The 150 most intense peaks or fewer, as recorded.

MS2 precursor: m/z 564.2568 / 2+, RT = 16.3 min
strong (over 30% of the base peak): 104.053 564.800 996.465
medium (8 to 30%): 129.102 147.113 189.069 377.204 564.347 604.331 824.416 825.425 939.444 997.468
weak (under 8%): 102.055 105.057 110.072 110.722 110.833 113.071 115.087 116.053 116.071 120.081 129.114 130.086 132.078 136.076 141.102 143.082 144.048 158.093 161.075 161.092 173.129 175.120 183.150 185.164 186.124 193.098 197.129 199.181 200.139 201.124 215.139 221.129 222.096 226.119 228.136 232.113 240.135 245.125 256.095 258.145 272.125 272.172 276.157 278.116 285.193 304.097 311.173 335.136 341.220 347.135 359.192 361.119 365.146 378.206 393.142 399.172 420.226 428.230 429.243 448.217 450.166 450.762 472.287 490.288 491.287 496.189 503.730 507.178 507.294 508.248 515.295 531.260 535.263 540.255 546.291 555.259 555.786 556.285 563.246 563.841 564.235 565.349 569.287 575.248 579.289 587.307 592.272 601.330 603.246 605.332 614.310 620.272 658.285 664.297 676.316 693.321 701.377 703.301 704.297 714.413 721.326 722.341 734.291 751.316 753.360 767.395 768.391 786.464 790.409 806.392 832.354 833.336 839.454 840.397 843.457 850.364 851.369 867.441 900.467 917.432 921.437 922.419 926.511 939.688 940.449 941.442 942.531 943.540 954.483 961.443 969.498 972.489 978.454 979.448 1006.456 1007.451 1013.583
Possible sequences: {"MGDGYNITEK": 0.99}
Modified residues: none
Calculated mass: 1126.4965 Da
Mass error: +2.3 ppm
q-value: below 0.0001
Protein match: ArnR1-like winged helix-turn-helix domain-containing protein (MMP0215, Q6M0Q4)
Position in protein: 118-127
Taxon: Methanococcus maripaludis
Neutral mass: 1126.499 Da
Stretches of unproven order: none
Peaks accounted for:
- 102.055: immonium E
- 104.053: immonium M
- 105.057: immonium M isotope
- 129.102: y1-H2O
- 130.086: y1-NH3
- 136.076: immonium Y
- 147.113: y1
- 161.075: a2
- 189.069: b2
- 197.129: int. IT-H2O
- 200.139: int. NI-CO
- 215.139: int. IT
- 228.136: int. NI
- 258.145: y2-H2O
- 276.157: y2
- 278.116: int. YN
- 304.097: b3
- 335.136: int. GYN
- 359.192: y3-H2O
- 361.119: b4
- 377.204: y3
- 378.206: y3 isotope
- 393.142: int. GDGY
- 448.217: int. GYNI
- 450.166: int. DGYN
- 490.288: y4
- 587.307: y5-NH3
- 604.331: y5
- 605.332: y5 isotope
- 751.316: b7
- 767.395: y6
- 824.416: y7
- 825.425: y7 isotope
- 921.437: y8-H2O
- 922.419: y8-NH3
- 939.444: y8
- 940.449: y8 isotope
- 978.454: y9-H2O
- 996.465: y9
- 997.468: y9 isotope

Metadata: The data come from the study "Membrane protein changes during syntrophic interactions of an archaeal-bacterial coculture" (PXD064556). Species listed for the study: Nitratidesulfovibrio vulgaris str. Hildenborough and Methanococcus maripaludis S2. Sample conditions: treatment: monoculture; material: whole cells; medium: CCMA medium, anaerobic, 37 °C; time: stationary phase. The proteins underwent trypsin digestion. Spectra from Orbitrap Exploris 480, fragmentation method HCD.